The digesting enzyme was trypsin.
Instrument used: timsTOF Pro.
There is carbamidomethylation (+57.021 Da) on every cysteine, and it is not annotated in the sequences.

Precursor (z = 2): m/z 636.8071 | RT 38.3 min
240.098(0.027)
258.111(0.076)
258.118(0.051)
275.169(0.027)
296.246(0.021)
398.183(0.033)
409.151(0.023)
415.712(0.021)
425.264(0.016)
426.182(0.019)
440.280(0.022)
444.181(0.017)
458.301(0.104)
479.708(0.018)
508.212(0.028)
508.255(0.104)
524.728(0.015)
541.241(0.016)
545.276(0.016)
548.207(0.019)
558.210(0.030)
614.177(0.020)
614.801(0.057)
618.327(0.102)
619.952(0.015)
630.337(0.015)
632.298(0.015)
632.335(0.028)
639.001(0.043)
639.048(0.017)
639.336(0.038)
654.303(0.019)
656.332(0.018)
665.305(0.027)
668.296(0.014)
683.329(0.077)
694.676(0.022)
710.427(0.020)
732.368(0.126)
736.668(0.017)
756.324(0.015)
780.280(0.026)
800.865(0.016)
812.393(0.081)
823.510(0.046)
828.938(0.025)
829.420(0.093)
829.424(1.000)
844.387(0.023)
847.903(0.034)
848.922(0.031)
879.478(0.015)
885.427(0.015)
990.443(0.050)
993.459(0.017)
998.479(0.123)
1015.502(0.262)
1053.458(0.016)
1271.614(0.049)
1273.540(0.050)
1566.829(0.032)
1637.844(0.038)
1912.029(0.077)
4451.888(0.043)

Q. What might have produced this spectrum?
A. EQWPNCPTLK (0.99)

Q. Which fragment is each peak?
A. 458.30 [y4], 618.33 [y5], 732.37 [y6], 829.42 [y7], 1015.50 [y8], 508.26 [y8 2+], 258.11 [b2], 541.24 [b4], 812.39 [y7-NH3], 998.48 [y8-NH3], 240.10 [b2-H2O], 426.18 [b3-H2O], 398.18 [int(WPN)], 558.21 [int(WPNC)]